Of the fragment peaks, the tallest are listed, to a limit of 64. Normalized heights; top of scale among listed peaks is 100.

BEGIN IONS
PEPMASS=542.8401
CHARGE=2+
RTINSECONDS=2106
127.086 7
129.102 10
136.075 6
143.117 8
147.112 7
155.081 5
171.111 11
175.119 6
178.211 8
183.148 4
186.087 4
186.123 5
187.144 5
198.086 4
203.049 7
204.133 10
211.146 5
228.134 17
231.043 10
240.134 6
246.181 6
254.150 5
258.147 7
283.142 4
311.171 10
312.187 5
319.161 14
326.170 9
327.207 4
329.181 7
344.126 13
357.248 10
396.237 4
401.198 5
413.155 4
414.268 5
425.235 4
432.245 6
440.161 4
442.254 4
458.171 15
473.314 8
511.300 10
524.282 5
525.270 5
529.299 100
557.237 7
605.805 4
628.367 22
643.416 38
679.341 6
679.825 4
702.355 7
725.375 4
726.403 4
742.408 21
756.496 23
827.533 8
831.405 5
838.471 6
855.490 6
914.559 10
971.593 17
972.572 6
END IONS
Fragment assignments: 147.112 -> y1 +K | 246.181 -> y2 +V | 473.314 -> y5 +GGL | 643.416 -> y7 +VA | 756.496 -> y8 +L | 827.533 -> y9 +A | 414.268 -> y9²⁺ | 914.559 -> y10 +S | 971.593 -> y11 +G | 171.111 -> b2 +LG | 258.147 -> b3 +S | 329.181 -> b4 +A | 726.403 -> b9 | 129.102 -> y1-H2O | 240.134 -> b3-H2O | 311.171 -> b4-H2O | 143.117 -> a2 | 186.087 -> int AGG | 228.134 -> int VAG
Top candidate: LGSALVAGGLVK
Conf.: firm, 99%
Next best: nothing close
Formula: C49H89N13O14
Calculated monoisotopic mass: 1083.6652 Da
Precursor mass error: +0.4 ppm
Explained intensity: 34%
Bonds covered: 9 of 11
Stretches of unproven order: V6-A7

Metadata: Origin (species): Pyropia haitanensis. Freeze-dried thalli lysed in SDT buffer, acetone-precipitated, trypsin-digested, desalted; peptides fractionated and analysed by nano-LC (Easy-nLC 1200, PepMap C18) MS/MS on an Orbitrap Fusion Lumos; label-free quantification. The sample: material: thalli; treatment: desiccation to 5% relative water content. Enzyme used for proteolysis: trypsin. Instrument: Orbitrap Fusion Lumos (fragmentation by HCD).